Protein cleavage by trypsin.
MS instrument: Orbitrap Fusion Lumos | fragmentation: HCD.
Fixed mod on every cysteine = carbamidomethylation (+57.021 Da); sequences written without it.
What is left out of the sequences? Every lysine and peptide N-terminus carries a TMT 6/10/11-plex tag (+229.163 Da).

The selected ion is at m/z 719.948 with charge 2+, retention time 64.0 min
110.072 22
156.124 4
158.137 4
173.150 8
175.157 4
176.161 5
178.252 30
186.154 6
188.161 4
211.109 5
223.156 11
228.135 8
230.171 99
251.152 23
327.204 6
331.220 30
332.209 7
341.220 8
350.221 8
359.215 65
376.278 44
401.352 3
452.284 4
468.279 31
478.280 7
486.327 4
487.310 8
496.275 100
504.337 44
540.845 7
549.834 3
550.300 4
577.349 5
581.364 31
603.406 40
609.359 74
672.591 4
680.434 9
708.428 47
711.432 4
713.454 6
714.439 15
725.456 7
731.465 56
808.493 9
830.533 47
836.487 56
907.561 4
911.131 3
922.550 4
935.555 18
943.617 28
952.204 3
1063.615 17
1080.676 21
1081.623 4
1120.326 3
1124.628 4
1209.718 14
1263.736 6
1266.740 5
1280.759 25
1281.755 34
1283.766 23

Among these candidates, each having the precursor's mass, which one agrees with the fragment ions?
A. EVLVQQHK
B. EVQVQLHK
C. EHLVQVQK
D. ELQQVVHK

EHLVQVQK, candidate C.

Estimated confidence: firm
Peak labels:
imm H 110.072
internal-HL-28 223.156
internal-VQ 228.135
cleaved tag 230.171
internal-HL 251.152
internal-VQV 327.204
a1 331.220
internal-LVQ 341.220
internal-HLV 350.221
b1 359.215
y1 376.278
b6^2 468.279
internal-HLVQ 478.280
y2-18 486.327
y2-17 487.310
b2 496.275
y2 504.337
y7^2 540.845
a3 581.364
y3 603.406
b3 609.359
a4 680.434
b4 708.428
precursor-17^2 711.432
y4-18 713.454
y4-17 714.439
y4 731.465
a5 808.493
y5 830.533
b5 836.487
a6 907.561
b6 935.555
y6 943.617
b7 1063.615
y7 1080.676